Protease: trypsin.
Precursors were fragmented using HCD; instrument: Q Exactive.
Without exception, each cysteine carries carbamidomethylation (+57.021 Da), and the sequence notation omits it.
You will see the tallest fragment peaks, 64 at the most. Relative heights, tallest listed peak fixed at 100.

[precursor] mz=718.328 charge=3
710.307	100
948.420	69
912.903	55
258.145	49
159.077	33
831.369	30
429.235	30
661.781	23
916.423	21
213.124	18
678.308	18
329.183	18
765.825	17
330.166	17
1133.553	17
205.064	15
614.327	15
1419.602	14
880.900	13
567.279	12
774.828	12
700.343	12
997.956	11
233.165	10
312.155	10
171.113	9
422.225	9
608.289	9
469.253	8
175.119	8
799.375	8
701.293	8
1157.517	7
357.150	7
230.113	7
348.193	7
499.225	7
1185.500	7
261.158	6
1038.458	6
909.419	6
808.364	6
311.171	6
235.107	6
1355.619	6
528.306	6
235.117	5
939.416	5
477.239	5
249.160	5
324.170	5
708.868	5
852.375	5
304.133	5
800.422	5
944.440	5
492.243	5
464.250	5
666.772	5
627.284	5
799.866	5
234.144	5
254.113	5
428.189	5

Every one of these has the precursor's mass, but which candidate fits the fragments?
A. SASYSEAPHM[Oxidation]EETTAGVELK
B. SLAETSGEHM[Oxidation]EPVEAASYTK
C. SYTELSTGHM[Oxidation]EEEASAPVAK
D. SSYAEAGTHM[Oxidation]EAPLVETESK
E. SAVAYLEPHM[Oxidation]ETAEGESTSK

(E)
Matches among the b and y ions: 2 for A, 0 for B, 0 for C, 1 for D and 19 for E.

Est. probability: 0.99
Labelled peaks: 234.144 y2 | 422.225 y4 | 608.289 y6 | 808.364 y8 | 909.419 y9 | 1038.458 y10 | 1185.500 y11 | 661.781 y12^2 | 1419.602 y13 | 710.307 y13^2 | 774.828 y14^2 | 831.369 y15^2 | 912.903 y16^2 | 948.420 y17^2 | 997.956 y18^2 | 159.077 b2 | 258.145 b3 | 329.183 b4 | 492.243 b5 | 678.308 y13-CH4SO^2 | 765.825 y14-H2O^2 | 799.375 y15-CH4SO^2 | 880.900 y16-CH4SO^2 | 916.423 y17-CH4SO^2 | 939.416 y17-H2O^2 | 311.171 b4-H2O | 464.250 a5 | 171.113 int. AV | 235.107 int. AY | 348.193 int. AYL